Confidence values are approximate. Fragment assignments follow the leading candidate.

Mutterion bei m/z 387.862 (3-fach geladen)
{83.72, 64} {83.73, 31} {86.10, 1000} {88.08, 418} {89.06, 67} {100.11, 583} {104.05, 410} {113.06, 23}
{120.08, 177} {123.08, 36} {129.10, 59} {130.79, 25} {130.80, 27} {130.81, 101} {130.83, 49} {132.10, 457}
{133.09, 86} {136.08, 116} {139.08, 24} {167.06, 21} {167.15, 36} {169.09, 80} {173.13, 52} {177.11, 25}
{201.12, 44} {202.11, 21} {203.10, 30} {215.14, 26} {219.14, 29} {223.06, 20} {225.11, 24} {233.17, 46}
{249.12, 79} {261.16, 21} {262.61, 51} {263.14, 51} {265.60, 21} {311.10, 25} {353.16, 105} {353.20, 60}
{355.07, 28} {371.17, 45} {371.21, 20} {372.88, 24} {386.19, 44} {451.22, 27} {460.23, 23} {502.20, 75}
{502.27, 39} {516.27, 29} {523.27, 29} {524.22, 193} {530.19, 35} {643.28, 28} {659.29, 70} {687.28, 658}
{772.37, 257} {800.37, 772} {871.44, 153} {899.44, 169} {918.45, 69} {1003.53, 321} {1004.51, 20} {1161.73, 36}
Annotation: 132.10 [y1]; 263.14 [y2]; 524.22 [b4]; 262.61 [b4++]; 687.28 [b5]; 800.37 [b6]; 899.44 [b7]; 139.08 [b2-NH3++]; 659.29 [a5]; 772.37 [a6]; 871.44 [a7]; 86.10 [imm. L/I]; 104.05 [imm. M]; 136.08 [imm. Y]
Candidate: RHDDYLVML (very strong)
PTMs: none; Elemental formula: C51H80N14O15S; Monoisotopic mass: 1160.5648 Da; Explained intensity: 56%; Taxon: Homo sapiens; Order taken from the database: R1-D4

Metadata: The sample originates from Homo sapiens. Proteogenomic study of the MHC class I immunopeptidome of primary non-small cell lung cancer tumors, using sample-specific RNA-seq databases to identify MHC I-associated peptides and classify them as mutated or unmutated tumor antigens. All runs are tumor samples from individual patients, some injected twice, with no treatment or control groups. Conditions of this sample: material: lung tumor tissue; clinical group: non-small cell lung carcinoma; extract: MHC class I immunoprecipitation (W6/32), eluted peptides. Keep in mind that nobody digested this sample with a protease before measuring it. For these measurements the instrument was orbitrap.